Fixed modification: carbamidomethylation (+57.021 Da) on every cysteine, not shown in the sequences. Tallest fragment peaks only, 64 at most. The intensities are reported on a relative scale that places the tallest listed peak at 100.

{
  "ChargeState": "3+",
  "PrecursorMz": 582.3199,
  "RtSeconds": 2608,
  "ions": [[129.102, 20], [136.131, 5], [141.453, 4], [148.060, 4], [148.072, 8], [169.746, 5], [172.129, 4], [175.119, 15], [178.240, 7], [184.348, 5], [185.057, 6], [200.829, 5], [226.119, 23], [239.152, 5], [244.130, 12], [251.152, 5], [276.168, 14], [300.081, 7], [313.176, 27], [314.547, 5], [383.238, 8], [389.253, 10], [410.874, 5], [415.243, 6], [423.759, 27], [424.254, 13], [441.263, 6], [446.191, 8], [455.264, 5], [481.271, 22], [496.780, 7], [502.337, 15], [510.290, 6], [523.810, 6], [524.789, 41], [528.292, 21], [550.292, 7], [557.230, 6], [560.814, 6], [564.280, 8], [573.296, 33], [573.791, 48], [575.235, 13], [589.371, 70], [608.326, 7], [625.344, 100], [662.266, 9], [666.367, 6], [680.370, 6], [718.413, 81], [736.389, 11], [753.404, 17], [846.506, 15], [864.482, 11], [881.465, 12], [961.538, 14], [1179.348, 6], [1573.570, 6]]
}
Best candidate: TPQKPQLAQQPPQQR [very high, 99%]
Molecular formula: C75H125N25O23 | Calculated monoisotopic mass: 1743.9380 Da | Mass error: -0.1 ppm | Intensity explained: 30% | Protein match: Ras GTPase-activating protein-binding protein gtbp-1 (gtbp-1, Q21351) | Protein's organism: Caenorhabditis elegans | Stretches of unproven order: T1-K4, P5-Q6, L7-A8, P12-Q14
What each peak is:
175.119	y1
313.176	y5 2+
455.264	b4
496.780	b9 2+
524.789	y9-NH3 2+
528.292	y4
560.814	b10 2+
608.326	y5-NH3
625.344	y5
680.370	b6
753.404	y6
881.465	y7

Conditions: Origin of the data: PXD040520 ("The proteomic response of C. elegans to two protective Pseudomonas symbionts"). Sample source (organism): Caenorhabditis elegans. Sample conditions: material: whole body; genotype: wild type; treatment: Pseudomonas lurida MYb11; time: 12 h post L4 (young adult); medium: peptone-free medium plates. Digestion was done with trypsin. Fragmentation: HCD; instrument: Orbitrap Fusion Lumos.